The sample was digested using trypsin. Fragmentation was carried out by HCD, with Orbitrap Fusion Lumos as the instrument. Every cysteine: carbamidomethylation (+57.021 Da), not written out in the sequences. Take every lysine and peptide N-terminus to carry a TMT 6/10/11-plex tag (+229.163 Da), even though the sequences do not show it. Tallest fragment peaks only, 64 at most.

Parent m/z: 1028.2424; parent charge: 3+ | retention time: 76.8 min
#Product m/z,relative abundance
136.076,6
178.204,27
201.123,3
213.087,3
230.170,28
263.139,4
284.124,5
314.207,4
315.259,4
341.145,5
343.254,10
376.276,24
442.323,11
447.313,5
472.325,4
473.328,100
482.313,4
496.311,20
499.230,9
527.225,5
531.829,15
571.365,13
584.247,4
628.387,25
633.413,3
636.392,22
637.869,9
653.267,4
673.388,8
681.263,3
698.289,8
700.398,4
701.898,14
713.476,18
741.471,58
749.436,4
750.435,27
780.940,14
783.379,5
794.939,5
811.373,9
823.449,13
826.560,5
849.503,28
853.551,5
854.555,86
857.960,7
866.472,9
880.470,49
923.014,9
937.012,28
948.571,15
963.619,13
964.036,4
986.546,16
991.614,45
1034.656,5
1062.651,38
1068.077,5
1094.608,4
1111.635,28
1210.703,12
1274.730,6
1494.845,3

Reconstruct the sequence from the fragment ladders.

Precursor neutral mass is 3081.705 Da (m/z 1028.2424, charge state 3+).

y ions, from the C-terminus, starting at water plus a proton (19.018):
y1 376.276: +357.258 = K(+229.16)
y2 473.328: +97.052 = P
y3 636.392: +163.064 = Y
y4 750.435: +114.043 = N
y5 849.503: +99.068 = V
y6 948.571: +99.068 = V
y7 1111.635: +163.064 = Y
y8 1210.703: +99.068 = V
y 1494.845: +284.142 = tentatively F + H, or Q + R, order unknown
Taking the last y ion from MH+ leaves 1587.87 = a gap, not read here

The b series is read from the N-terminus and starts from a proton (1.007):
b1 343.254: +342.247 = L/I with the terminal +229.16
b2 442.323: +99.069 = V
b3 571.365: +129.042 = E
b4 628.387: +57.022 = G
b5 741.471: +113.084 = L/I
b6 854.555: +113.084 = L/I
b7 991.614: +137.059 = H
b8 1062.651: +71.037 = A
b10 1274.730: +212.079 = tentatively D + P, order unknown

Across the two ladders, b 1274.730 to the complement of y 1494.845: 314.14 = tentatively Q + W, order unknown

Combined: LVEGLLHA[gap 212.079][gap 314.14][gap 284.142]VYVVNYPK. These steps give only the mass of each gap. I and L are not distinguished.

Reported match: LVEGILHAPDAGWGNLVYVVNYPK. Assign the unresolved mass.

- PD: calculated 212.080, observed 212.079
- AGW: calculated 314.138, observed 314.14
- GNL: calculated 284.148, observed 284.142
Total: 3081.706 Da calculated, 3081.705 Da from the precursor.

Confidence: 99%
Fragment assignments: y(1) = 376.28, y(2) = 473.33, y(3) = 636.39, y(4) = 750.44, y(5) = 849.50, y(6) = 948.57, y(7) = 1111.64, y(8) = 1210.70, y(11) = 1494.85, b(1) = 343.25, b(2) = 442.32, b(3) = 571.37, b(4) = 628.39, b(5) = 741.47, b(6) = 854.56, b(7) = 991.61, b(7)(2+) = 496.31, b(8) = 1062.65, b(8)(2+) = 531.83, b(10) = 1274.73, b(10)(2+) = 637.87, b(11)(2+) = 673.39, b(12)(2+) = 701.90, b(13)(2+) = 794.94, b(14)(2+) = 823.45, b(15)(2+) = 880.47, b(16)(2+) = 937.01, b(17)(2+) = 986.55, b(18)(2+) = 1068.08, y(7)-NH3 = 1094.61, a(1) = 315.26, a(5) = 713.48, a(6) = 826.56, a(7) = 963.62, a(8) = 1034.66, int. PD = 213.09, int. VY = 263.14, int. APD = 284.12, int. PDAG = 341.15, int. PDAGW = 527.23, int. PDAGWG = 584.25, immonium Y = 136.08, tag ion = 230.17